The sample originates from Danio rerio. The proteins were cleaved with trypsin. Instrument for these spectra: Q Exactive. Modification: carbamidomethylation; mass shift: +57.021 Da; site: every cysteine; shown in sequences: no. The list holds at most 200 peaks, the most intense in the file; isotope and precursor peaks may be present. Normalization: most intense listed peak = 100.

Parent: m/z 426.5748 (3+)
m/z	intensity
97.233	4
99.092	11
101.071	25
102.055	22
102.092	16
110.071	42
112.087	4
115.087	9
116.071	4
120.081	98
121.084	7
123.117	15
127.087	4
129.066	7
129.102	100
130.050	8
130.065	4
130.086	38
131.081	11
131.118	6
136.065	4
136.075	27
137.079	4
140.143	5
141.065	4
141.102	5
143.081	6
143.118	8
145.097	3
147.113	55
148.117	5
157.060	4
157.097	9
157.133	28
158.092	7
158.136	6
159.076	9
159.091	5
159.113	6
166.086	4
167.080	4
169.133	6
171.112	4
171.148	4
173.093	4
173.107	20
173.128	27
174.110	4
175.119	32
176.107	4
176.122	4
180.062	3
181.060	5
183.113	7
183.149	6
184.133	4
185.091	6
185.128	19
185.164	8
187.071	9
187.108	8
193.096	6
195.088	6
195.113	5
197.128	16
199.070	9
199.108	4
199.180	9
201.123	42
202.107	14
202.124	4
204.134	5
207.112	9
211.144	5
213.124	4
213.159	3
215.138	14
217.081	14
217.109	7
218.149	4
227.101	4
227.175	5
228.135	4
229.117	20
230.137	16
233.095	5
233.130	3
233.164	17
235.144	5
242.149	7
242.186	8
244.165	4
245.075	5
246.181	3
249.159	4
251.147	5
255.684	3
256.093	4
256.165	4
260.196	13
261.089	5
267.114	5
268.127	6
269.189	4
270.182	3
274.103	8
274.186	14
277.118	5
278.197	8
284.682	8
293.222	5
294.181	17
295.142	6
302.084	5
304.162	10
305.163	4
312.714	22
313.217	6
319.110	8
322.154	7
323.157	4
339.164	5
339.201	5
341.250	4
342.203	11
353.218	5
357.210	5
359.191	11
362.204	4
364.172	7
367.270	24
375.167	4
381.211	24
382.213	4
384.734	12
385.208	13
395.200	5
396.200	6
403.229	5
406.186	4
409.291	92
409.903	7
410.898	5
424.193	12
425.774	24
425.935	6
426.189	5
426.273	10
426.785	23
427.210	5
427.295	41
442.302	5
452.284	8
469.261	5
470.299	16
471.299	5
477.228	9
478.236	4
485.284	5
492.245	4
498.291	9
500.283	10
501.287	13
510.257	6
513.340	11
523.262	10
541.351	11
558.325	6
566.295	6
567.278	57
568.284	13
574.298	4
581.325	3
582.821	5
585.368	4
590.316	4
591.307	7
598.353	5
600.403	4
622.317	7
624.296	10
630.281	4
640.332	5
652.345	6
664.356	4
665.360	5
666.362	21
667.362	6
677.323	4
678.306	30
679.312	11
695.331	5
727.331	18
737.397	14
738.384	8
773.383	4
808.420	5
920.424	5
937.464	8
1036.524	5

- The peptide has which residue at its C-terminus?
  That is lysine (K).

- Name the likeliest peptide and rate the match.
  {"IKVELQGESFK": "99%"}

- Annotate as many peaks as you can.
  m/z 101.07: Q immonium
m/z 102.06: E immonium
m/z 120.08: F immonium
m/z 121.08: F immonium iso1
m/z 129.10: y1-H2O
m/z 130.09: y1-NH3
m/z 147.11: y1
m/z 148.12: y1 iso1
m/z 242.19: b2
m/z 256.09: internal GES-H2O
m/z 274.10: internal GES
m/z 294.18: y2
m/z 339.16: y6-H2O++
m/z 339.20: internal KVE-H2O
m/z 341.25: b3
m/z 342.20: internal VEL
m/z 357.21: internal KVE
m/z 381.21: y3
m/z 382.21: y3 iso1
m/z 384.73: b7++
m/z 396.20: y7-NH3++
m/z 442.30: a4
m/z 452.28: b4-H2O
m/z 470.30: b4
m/z 471.30: b4 iso1
m/z 492.25: y4-H2O
m/z 510.26: y4
m/z 567.28: y5
m/z 568.28: y5 iso1
m/z 574.30: y10-NH3++
m/z 582.82: y10++
m/z 677.32: y6-H2O
m/z 678.31: y6-NH3
m/z 679.31: y6-NH3 iso1
m/z 695.33: y6
m/z 808.42: y7
m/z 937.46: y8
m/z 1036.52: y9

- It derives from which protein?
  Alpha-2-macroglobulin precursor (a2m2d, A0AB13A9Y3), residues 101 to 111; it is shared, with other genes numbering 1.

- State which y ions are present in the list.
  y1, y2, y3, y4, y5, y6, y7, y8, y9 and y10.